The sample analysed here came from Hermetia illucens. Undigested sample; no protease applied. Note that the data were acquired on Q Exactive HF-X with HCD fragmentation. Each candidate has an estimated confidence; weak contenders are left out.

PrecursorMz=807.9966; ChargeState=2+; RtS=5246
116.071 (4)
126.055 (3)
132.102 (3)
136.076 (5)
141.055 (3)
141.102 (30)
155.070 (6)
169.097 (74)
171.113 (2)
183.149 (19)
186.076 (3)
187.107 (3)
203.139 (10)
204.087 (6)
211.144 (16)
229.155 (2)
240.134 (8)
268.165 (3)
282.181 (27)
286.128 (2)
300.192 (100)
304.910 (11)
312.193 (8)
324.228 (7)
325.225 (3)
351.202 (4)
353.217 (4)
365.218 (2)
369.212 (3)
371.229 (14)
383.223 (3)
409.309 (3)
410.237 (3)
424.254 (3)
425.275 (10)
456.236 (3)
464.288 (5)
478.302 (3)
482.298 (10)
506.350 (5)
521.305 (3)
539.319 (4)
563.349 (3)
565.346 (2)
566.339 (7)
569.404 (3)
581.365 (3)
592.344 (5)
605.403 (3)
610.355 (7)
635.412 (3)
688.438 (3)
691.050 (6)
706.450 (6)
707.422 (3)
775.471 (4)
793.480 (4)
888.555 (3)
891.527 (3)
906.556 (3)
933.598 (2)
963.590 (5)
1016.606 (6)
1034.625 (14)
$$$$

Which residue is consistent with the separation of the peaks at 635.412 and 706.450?
Delta = 71.038; match: alanine (A) (residue mass 71.037).

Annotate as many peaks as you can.
132.102 = y1; 203.139 = y2; 300.192 = y3; 371.229 = y4; 581.365 = y6; 312.193 = b3; 425.275 = b4; 635.412 = b6; 706.450 = b7; 793.480 = b8; 963.590 = b10; 1034.625 = b11; 282.181 = y3-H2O; 353.217 = y4-H2O; 891.527 = y10-H2O; 688.438 = b7-H2O; 775.471 = b8-H2O; 888.555 = b9-H2O; 1016.606 = b11-H2O; 171.113 = a2; 240.134 = int. APA; 324.228 = int. PIL; 369.212 = int. PLAS; 482.298 = int. PLASI; 539.319 = int. PLASIG; 605.403 = int. PILPLA

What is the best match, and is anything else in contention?
TPILPLASIGAPIAPAL 99%

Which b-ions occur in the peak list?
b3, b4, b6, b7, b8, b10 and b11.